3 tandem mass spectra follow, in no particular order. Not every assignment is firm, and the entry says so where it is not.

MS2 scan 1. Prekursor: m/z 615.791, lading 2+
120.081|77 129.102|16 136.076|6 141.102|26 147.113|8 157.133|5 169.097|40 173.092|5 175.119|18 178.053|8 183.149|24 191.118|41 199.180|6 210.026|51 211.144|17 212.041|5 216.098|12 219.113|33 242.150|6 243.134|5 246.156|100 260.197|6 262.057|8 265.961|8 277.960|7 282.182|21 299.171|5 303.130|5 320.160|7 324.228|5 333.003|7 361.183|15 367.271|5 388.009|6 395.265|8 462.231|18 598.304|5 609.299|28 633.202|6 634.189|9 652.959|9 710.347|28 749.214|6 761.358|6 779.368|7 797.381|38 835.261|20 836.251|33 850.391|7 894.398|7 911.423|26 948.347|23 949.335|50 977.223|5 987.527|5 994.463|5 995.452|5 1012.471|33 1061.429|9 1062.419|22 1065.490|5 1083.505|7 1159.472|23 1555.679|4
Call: FATNSTFTN[Deamidated]AR [99%]
Annotation:
246.156: y2
120.081: imm(F)
191.118: a2
797.381: y7
219.113: b2
1012.471: y9
609.299: y5
710.347: y6
911.423: y8
462.231: y4
175.119: y1
361.183: y3
216.098: int(TN)
779.368: y7-H2O
894.398: y8-NH3
320.160: b3
1083.505: y10
995.452: y9-NH3
1065.490: y10-H2O
303.130: int(TNS)
994.463: y9-H2O
173.092: int(AT)

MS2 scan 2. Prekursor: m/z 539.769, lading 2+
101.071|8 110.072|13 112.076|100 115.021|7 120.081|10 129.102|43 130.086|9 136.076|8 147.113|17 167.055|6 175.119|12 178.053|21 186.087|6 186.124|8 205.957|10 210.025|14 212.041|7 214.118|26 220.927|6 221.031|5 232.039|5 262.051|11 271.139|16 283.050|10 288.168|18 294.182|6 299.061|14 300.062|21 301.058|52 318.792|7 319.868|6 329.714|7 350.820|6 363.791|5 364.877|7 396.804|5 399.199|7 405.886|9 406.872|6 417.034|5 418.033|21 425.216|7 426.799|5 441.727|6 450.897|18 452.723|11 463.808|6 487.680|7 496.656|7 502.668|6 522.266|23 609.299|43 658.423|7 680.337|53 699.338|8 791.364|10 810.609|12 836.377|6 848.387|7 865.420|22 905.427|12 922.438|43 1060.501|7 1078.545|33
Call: [Formyl]-KGGQASGGNFK [65%]; or K[Formyl]GGQASGGNFK [25%]
Annotation (first sequence):
680.337: y7
922.438: y10
129.102: a1
609.299: y6
214.118: b2
522.266: y5
865.420: y9
147.113: y1
271.139: b3
120.081: imm(F)
791.364: y8-NH3
130.086: y1-NH3
186.124: a2
101.071: imm(Q)
399.199: b4
848.387: y9-NH3
294.182: y2

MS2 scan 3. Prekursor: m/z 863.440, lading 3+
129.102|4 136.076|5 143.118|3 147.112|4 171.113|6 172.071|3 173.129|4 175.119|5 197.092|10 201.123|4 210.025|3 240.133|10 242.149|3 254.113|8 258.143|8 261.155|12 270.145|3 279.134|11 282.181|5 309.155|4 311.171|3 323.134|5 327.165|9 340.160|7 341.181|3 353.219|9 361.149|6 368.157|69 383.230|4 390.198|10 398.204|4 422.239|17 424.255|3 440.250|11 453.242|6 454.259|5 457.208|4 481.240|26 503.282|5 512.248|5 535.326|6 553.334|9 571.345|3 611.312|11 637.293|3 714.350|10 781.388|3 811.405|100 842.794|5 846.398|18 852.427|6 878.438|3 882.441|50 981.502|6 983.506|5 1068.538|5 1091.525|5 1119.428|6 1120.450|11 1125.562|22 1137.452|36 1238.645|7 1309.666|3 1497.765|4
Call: VN[Ammonia-loss]GNLPTQANVSTALGSVAPPANAADR [70%]
Annotation:
811.405: y8
368.157: b4
882.441: y9
481.240: b5
1125.562: y12
440.250: int(LPTQ)
611.312: y13-NH3 2+
714.350: y7
197.092: b2
240.133: int(LGS-H2O)
327.165: int(PTQ)
254.113: b3
258.143: int(LGS)
340.160: a4
1238.645: y13
453.242: a5
171.113: int(LG)
981.502: y10
1068.538: y11
175.119: y1
512.248: int(PTQAN)
309.155: y6 2+
398.204: int(PTQA)
1497.765: y16
172.071: int(GN)
242.149: int(ALG)
143.118: int(LG-CO)
878.438: b9

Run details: Proteins were digested with trypsin. Processing: isotope clusters collapsed and converted to charge 1; other peaks left as measured.